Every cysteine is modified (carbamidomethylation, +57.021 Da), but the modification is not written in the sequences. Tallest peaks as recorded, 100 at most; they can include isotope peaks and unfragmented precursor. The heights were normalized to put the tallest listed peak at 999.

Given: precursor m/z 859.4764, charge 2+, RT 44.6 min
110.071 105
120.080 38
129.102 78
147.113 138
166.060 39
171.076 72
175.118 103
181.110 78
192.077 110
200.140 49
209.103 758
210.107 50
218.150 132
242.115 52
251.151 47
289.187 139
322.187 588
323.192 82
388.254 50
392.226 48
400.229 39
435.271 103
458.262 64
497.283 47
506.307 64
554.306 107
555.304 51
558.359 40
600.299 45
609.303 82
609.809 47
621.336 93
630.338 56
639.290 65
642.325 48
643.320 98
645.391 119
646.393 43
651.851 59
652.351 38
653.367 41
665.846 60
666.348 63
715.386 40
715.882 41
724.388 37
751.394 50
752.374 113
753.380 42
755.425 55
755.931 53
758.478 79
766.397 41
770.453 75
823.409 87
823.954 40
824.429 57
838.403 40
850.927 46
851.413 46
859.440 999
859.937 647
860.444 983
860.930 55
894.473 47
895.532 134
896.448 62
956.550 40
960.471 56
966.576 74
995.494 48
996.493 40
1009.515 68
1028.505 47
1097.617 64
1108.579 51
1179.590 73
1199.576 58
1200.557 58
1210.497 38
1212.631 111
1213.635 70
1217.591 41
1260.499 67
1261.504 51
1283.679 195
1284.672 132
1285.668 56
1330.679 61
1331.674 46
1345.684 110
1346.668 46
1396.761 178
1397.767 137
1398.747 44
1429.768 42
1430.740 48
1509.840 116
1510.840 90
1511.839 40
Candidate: AHLLADMAHISGLVAAK (confident)
Modifications: none
Calculated mass: 1716.9345 Da
Cleavages seen: 16 of 16
From protein: Serine hydroxymethyltransferase, mitochondrial (SHMT2, Q3SZ20)
Precursor neutral mass: 1716.938 Da
Order taken from the database: none
Peak identities:
209.103: b2
322.187: b3
1283.679: y13
1396.761: y14
289.187: y3
147.113: y1
1397.767: y14 M+1
895.532: y9
1284.672: y13 M+1
218.150: y2
645.391: y7
1509.840: y15
752.374: b7
1212.631: y12
110.071: immonium H
435.271: b4
621.336: b6
1510.840: y15 M+1
823.409: b8
323.192: b3 M+1
609.303: b12++
758.478: y8
181.110: a2
129.102: y1-H2O
966.576: y10
1213.635: y12 M+1
506.307: b5
1097.617: y11
666.348: b13++ M+1
1330.679: b13
665.846: b13++
960.471: b9
1285.668: y13 M+2
755.425: y15++
755.931: y15++ M+1
388.254: y4
210.107: b2 M+1
200.140: y2-H2O
251.151: int. HL
609.809: b12++ M+1
1331.674: b13 M+1
600.299: b12-H2O++
646.393: y7 M+1
1429.768: b14
753.380: b7 M+1
715.882: b14++ M+1
1217.591: b12
823.954: y16++
715.386: b14++
558.359: y6
1511.839: y15 M+2

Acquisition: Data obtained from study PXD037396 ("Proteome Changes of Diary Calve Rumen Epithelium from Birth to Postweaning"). organism=Bos taurus. Recorded for this sample: strain: Holstein; material: rumen epithelium. For digestion, trypsin was used. Note that the data were acquired on Q Exactive HF with HCD fragmentation.